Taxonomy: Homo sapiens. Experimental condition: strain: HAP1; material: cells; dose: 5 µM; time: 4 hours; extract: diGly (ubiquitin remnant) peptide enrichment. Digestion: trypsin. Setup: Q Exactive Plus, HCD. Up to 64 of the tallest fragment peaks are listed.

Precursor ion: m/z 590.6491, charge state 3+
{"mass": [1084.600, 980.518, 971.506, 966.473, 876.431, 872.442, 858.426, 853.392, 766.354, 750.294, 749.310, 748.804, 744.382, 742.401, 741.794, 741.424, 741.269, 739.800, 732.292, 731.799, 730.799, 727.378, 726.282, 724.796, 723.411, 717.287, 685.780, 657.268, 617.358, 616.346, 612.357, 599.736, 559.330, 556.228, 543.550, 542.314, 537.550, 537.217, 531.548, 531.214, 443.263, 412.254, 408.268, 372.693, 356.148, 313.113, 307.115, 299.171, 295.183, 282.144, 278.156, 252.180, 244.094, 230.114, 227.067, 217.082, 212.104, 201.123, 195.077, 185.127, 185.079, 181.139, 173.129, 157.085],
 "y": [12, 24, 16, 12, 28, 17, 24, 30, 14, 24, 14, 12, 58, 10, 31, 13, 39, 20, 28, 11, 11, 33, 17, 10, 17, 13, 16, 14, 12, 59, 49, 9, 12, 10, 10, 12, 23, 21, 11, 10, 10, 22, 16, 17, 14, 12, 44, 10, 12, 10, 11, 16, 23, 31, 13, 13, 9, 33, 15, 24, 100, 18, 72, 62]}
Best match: DQSLK[GG]ILNPEEIEK
Certainty: very likely
Modifications: a diglycine remnant of ubiquitin on K5
Error: +2.7 ppm
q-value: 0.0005
Protein: Proteasome subunit alpha type-7 (PSMA7, O14818)
Neutral mass: 1768.925 Da
Ion assignments: 227.067: b2-NH3, 244.094: b2, 313.113: b3-H2O, 372.693: y6^2, 744.382: y6, 858.426: y7, 971.506: y8, 1084.600: y9